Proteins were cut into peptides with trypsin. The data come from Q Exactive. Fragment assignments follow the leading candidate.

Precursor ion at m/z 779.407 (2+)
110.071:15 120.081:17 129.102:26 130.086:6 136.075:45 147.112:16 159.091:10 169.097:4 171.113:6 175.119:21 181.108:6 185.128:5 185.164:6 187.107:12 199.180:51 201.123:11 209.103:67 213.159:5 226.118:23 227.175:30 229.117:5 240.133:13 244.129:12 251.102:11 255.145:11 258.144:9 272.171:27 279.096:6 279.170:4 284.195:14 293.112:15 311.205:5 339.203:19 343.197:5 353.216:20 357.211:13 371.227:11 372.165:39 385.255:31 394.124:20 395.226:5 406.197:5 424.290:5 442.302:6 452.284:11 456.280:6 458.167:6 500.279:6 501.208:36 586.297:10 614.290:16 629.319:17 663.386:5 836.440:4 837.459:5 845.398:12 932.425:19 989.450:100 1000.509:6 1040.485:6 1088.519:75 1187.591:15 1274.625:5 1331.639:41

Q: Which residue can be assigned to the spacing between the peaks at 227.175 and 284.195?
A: Difference 57.020, in line with glycine (G) (residue mass 57.021).

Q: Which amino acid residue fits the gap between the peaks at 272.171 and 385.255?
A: The gap comes to 113.084. The residue that fits is leucine or isoleucine (L/I), residue mass 113.084.

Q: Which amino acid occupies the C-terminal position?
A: R, arginine.

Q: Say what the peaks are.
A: 175.12 -> y1, 272.17 -> y2, 385.26 -> y3, 500.28 -> y4, 629.32 -> y5, 845.40 -> y7, 932.43 -> y8, 989.45 -> y9, 1088.52 -> y10, 1187.59 -> y11, 1274.63 -> y12, 1331.64 -> y13, 227.18 -> b2, 284.20 -> b3, 371.23 -> b4, 255.15 -> y2-NH3, 353.22 -> b4-H2O, 452.28 -> b5-H2O, 199.18 -> a2, 169.10 -> internal-SV-H2O, 171.11 -> internal-LG, 187.11 -> internal-SV, 201.12 -> internal-DI-CO, 226.12 -> internal-GSV-H2O, 229.12 -> internal-DI, 240.13 -> internal-LGS-H2O, 244.13 -> internal-GSV, 258.14 -> internal-LGS, 343.20 -> internal-GSVV, 357.21 -> internal-LGSV

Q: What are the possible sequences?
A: ILGSVVGSTDEDIPR - confident

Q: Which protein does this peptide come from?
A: J domain-containing protein (PANT1444_LOCUS2879, A0A7S0E3E7), residues 132 to 146.

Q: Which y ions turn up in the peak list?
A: y1, y2, y3, y4, y5, y7, y8, y9, y10, y11, y12 and y13.

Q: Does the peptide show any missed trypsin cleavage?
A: None were missed.